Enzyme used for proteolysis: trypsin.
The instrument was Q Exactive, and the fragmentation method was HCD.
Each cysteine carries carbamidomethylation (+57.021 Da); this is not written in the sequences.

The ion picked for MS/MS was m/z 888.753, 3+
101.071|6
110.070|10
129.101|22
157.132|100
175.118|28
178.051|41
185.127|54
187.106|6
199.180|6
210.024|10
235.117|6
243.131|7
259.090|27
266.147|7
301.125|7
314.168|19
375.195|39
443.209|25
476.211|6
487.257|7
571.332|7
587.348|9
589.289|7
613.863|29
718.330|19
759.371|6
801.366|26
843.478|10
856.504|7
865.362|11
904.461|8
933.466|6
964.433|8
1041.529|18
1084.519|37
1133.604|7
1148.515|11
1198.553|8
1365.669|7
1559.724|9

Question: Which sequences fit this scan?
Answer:
1) AIEEIGKYHPTYNPSVM(ox)EVDAER - 99%

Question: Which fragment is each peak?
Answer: {"H immonium": 110.07, "a2": 157.13, "y1": 175.12, "b2": 185.13, "internal SV": 187.11, "internal HP": 235.12, "internal IE": 243.13, "internal EE": 259.09, "internal YH": 301.13, "b3": 314.17, "y3": 375.20, "b4": 443.21, "internal PTYN": 476.21, "y5": 589.29, "y6": 718.33, "y7-CH4SO": 801.37, "y7": 865.36, "b8": 904.46, "y8": 964.43, "b9": 1041.53, "y10-CH4SO": 1084.52, "y10": 1148.52, "y11-CH4SO": 1198.55, "y14-CH4SO": 1559.72}

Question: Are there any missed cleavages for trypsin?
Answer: Count: 1. Location: after K7.

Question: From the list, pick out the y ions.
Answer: y1, y3, y5, y6, y7, y8 and y10.